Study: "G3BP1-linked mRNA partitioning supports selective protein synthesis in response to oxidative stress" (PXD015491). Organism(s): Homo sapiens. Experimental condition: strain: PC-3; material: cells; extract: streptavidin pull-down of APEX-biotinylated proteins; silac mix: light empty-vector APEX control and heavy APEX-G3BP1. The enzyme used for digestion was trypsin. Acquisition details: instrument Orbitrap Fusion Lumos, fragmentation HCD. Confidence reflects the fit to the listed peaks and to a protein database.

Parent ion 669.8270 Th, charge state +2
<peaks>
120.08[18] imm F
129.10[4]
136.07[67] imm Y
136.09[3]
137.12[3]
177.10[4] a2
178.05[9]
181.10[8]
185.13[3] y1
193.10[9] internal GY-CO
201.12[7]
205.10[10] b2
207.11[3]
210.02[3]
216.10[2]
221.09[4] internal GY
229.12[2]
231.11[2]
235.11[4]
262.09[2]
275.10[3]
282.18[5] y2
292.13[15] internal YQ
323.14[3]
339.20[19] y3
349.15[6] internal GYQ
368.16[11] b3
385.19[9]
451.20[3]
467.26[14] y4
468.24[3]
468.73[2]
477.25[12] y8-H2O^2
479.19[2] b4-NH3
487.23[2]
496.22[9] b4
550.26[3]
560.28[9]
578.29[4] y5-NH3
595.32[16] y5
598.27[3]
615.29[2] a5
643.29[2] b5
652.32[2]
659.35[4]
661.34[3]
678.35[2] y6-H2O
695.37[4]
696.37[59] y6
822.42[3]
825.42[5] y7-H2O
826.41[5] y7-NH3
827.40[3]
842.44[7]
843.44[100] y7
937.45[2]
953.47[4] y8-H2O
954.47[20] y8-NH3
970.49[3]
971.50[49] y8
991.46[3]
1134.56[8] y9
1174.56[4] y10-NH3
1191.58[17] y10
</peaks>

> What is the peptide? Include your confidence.
  FGYQFTQQGPR[+10.0083] (0.99)

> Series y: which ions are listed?
y1, y2, y3, y4, y5, y6, y7, y8, y9 and y10.